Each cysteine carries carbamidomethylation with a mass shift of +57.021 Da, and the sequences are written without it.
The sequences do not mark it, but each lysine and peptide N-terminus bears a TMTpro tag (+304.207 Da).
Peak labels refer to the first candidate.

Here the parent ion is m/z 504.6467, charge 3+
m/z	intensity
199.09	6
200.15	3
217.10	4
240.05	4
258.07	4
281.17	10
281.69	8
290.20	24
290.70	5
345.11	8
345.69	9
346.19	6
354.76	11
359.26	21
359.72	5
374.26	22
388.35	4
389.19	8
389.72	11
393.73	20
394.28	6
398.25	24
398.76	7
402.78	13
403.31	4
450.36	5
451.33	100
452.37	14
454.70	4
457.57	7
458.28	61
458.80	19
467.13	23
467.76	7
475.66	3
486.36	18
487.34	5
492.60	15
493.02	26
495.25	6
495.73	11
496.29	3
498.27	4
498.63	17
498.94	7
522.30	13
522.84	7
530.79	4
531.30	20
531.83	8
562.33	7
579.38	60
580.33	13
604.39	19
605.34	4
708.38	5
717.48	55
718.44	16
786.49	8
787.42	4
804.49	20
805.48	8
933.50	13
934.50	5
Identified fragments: y2^2 at 290.20 | y3^2 at 354.76 | b4^2 at 359.26 | b5-18^2 at 393.73 | y4^2 at 398.25 | b5^2 at 402.78 | y1 at 451.33 | y1 isotope at 452.37 | y5^2 at 454.70 | b6-18^2 at 458.28 | b6^2 at 467.13 | p-18^3 at 498.63 | b7-18^2 at 522.30 | b7^2 at 531.30 | y2-17 at 562.33 | y2 at 579.38 | y2 isotope at 580.33 | b3 at 604.39 | b3 isotope at 605.34 | y3 at 708.38 | b4 at 717.48 | b4 isotope at 718.44 | b5-18 at 786.49 | b5-18 isotope at 787.42 | b5 at 804.49 | b5 isotope at 805.48 | b6 at 933.50 | b6 isotope at 934.50
Assignment: VSLLSEQK
Confidence: 0.85
Other candidates: VISSIEQK, 0.10
More than one sequence is compatible with the scan.
Chemical formula: C55[13C]14H120N12[15N]4O20
Calculated monoisotopic mass: 1510.9216 Da
Error: -2.2 ppm
Bond coverage: 5 of 7
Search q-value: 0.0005
From protein: 5-cytosine rRNA methyltransferase NSUN4 (NSUN4, Q96CB9)
Precursor neutral mass: 1510.918 Da
Residues whose order the peaks leave open: V1-L3

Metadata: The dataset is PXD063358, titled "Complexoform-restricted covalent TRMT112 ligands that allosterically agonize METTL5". The sample derives from Homo sapiens. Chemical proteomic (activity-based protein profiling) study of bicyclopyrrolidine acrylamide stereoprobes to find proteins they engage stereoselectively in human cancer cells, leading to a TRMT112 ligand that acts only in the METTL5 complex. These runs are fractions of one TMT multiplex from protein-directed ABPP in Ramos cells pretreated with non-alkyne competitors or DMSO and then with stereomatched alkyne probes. Sample details: strain: Ramos; material: cells; extract: streptavidin enrichment of probe-labelled proteins (protein-directed ABPP); method: TMT multiplex, MS3, Orbitrap; multiplexed conditions: DMSO or competitors FWG-1A, FWG-1B, FWG-2A, FWG-2B (50 µM, 3 h) followed by alkyne probes FWG-3A, FWG-3B, FWG-4A, FWG-4B (10 µM, 1 h); fraction: 08. The peptides come from proteins digested with trypsin. The method of fragmentation was CID. Fragment tolerance: 0.5 m/z.